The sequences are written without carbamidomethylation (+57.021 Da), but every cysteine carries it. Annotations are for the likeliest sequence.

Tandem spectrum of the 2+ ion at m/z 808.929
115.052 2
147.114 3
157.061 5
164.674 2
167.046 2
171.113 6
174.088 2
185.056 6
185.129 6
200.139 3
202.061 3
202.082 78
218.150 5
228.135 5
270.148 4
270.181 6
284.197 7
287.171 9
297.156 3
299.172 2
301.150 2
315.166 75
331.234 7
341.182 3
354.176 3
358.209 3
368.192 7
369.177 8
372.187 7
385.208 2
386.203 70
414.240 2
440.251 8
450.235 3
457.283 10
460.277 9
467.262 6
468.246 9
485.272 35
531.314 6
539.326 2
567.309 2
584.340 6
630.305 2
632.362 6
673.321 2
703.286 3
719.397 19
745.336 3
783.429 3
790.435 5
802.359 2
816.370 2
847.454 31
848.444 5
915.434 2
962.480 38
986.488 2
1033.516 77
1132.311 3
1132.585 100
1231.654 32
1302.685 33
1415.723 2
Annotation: 147.114 = y1 +K; 218.150 = y2 +A; 331.234 = y3 +L; 460.277 = y4 +E; 531.314 = y5 +A; 632.362 = y6 +T; 719.397 = y7 +S; 790.435 = y8 +A; 847.454 = y9 +G; 962.480 = y10 +D; 1033.516 = y11 +A; 1132.585 = y12 +V; 1231.654 = y13 +V; 1302.685 = y14 +A; 202.082 = b2 +SN; 315.166 = b3 +I; 386.203 = b4 +A; 485.272 = b5 +V; 584.340 = b6 +V; 200.139 = y2-H2O; 185.056 = b2-NH3; 297.156 = b3-H2O; 368.192 = b4-H2O; 369.177 = b4-NH3; 467.262 = b5-H2O; 468.246 = b5-NH3; 567.309 = b6-NH3; 174.088 = a2; 287.171 = a3; 358.209 = a4; 171.113 = internal AV; 185.129 = internal IA; 228.135 = internal NI; 270.181 = internal AVV; 284.197 = internal IAV; 299.172 = internal NIA; 385.208 = internal VVAD
Hits:
#1 SNIAVVADGASTAELAK | very strong
Calculated mass: 1615.8417 Da
Share of listed intensity explained: 89%
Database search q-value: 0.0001
Neutral mass: 1615.843 Da
Order not shown by the fragments: S1-N2

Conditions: Species of origin: Verticillium dahliae JR2. Experimental condition: strain: JR2; material: mycelium; medium: potato dextrose medium; time: 72 h growth; extract: GFP-Trap affinity pull-down. Proteolysis was carried out with trypsin. Measurements were performed with Q Exactive HF as the instrument. Multiply charged fragments may be listed at their singly charged m/z, since the data were charge-deconvoluted.